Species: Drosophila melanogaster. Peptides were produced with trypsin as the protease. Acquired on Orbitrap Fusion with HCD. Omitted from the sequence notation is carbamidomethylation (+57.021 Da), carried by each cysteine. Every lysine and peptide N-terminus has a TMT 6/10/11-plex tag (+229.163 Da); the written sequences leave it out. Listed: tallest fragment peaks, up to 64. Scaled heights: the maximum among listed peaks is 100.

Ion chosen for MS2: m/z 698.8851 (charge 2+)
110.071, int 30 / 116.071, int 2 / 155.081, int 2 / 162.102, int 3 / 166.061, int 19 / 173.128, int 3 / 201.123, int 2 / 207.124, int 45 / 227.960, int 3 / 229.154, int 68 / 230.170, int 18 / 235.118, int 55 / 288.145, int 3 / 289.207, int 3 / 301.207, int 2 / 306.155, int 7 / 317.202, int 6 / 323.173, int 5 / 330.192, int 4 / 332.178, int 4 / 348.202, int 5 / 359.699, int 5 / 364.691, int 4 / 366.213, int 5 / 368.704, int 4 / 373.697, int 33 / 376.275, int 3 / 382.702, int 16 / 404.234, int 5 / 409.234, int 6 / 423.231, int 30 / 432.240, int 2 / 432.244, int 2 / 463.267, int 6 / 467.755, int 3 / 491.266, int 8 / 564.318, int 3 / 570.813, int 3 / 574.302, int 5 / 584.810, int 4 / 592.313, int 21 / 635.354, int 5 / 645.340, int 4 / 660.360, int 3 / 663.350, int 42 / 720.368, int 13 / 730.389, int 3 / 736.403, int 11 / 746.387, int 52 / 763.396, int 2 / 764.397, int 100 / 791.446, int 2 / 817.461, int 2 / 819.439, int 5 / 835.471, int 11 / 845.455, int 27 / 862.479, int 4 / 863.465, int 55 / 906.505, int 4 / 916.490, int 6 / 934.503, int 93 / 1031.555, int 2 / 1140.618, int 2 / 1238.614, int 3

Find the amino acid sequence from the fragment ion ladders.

A precursor at m/z 698.8851 with charge 2+ means a neutral mass of 1395.756 Da.

Beginning at water plus a proton (19.018), read the y ions from the C-terminus:
y2 229.154: +210.136 = maybe L/I + P; order not shown
y3 366.213: +137.059 = H
y4 463.267: +97.054 = P
y 906.505: +443.238 = a gap, left open
Remainder from the last y ion to MH+: 490.26 = maybe C(+57.02) + T, or F + N, or M(+15.99) + N, after taking off the terminal +229.16; order not shown

b ions: N-terminus first, starting mass one proton (1.007):
b1 317.202: +316.195 = S with the terminal +229.16
b2 404.234: +87.032 = S
b3 491.266: +87.032 = S
b4 592.313: +101.047 = T
b5 663.350: +71.037 = A
b6 764.397: +101.047 = T
b7 863.465: +99.068 = V
b8 934.503: +71.038 = A
b9 1031.555: +97.052 = P
Subtracting water and the last b ion from MH+: 347.20 = a gap, left open

Sequence with mass gaps: SSSTATVAPH[210.136 Da].

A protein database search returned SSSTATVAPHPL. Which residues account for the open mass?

The gap of 210.136 is PL, calculated 210.137.
The peptide's calculated mass is 1395.756 Da.

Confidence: secure
Matched peaks: 110.071 is imm. H | 173.128 is internal-TV-CO | 201.123 is internal-TV | 207.124 is internal-PH-CO | 229.154 is y2 | 230.170 is cleaved tag | 235.118 is internal-PH | 289.207 is a1 | 306.155 is internal-APH | 317.202 is b1 | 348.202 is y3-H2O | 366.213 is y3 | 404.234 is b2 | 463.267 is y4 | 491.266 is b3 | 564.318 is a4 | 574.302 is b4-H2O | 584.810 is b10(2+) | 592.313 is b4 | 635.354 is a5 | 645.340 is b5-H2O | 663.350 is b5 | 736.403 is a6 | 746.387 is b6-H2O | 764.397 is b6 | 835.471 is a7 | 845.455 is b7-H2O | 863.465 is b7 | 906.505 is y9 | 916.490 is b8-H2O | 934.503 is b8 | 1031.555 is b9